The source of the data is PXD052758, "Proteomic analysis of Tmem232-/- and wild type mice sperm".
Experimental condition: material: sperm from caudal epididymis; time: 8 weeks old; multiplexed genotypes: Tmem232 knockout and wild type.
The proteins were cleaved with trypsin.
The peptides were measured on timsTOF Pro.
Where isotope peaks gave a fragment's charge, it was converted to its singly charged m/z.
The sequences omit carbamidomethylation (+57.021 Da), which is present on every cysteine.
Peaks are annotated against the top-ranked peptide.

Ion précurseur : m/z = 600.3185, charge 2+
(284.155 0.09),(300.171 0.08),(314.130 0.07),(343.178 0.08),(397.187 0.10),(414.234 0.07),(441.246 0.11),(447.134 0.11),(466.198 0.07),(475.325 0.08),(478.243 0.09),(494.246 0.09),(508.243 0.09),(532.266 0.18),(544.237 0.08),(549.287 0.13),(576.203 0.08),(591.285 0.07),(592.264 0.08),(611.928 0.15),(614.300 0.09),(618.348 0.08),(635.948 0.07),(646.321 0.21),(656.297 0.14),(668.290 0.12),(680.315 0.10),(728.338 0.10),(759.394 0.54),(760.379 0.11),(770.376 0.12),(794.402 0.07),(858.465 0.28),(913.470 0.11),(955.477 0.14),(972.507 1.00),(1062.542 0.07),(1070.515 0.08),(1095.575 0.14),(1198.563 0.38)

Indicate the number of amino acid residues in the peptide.
A total of 11 residues.

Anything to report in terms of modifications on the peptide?
No, none to report.

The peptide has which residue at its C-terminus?
Lysine [K].

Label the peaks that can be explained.
y5 = 532.266, y6 = 646.321, y7 = 759.394, y8 = 858.465, y9 = 972.507, b4 = 441.246, y9-NH3 = 955.477, y9-NH3 2+ = 478.243

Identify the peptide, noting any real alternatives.
NINVLNADAQK - 99%

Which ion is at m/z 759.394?
Peak at m/z 759.394, assigned y7: the last 7 residues (LNADAQK), charge 1+.

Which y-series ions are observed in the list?
y5, y6, y7, y8 and y9.

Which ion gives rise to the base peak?
m/z 972.507 = y9; the last 9 residues (NVLNADAQK), charge 1+.